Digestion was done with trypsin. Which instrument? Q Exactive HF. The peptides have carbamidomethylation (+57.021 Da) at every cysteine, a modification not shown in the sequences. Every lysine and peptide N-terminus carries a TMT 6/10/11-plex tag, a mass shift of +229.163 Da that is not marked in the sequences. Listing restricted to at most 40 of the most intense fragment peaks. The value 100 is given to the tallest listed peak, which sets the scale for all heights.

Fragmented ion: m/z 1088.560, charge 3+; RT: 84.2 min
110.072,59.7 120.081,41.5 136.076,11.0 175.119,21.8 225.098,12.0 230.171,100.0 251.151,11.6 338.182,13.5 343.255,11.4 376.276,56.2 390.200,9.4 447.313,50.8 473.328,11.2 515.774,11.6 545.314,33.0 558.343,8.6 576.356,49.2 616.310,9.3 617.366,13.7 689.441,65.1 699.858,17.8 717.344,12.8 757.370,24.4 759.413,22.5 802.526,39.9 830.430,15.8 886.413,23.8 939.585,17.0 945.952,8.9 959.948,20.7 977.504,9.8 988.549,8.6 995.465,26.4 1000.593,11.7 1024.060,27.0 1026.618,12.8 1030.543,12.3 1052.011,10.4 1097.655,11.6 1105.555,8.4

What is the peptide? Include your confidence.
LSDVDRDGM(+15.99)LDDEEFALASHLIEAK
How sure: secure

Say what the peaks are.
y1 = 376.276 | y2 = 447.313 | y3 = 576.356 | y4 = 689.441 | y5 = 802.526 | y6 = 939.585 | y7 = 1026.618 | y8 = 1097.655 | b1 = 343.255 | b3 = 545.314 | b5 = 759.413 | b7 = 1030.543 | b7++ = 515.774 | y3-H2O = 558.343 | int. SH = 225.098 | int. HL = 251.151 | int. SHL = 338.182 | imm. H = 110.072 | imm. F = 120.081 | intact tag = 230.171

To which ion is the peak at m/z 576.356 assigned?
At m/z 576.356 the ion is y3, which denotes the last 3 residues (EAK), charge 1+.

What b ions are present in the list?
b1, b3, b5 and b7.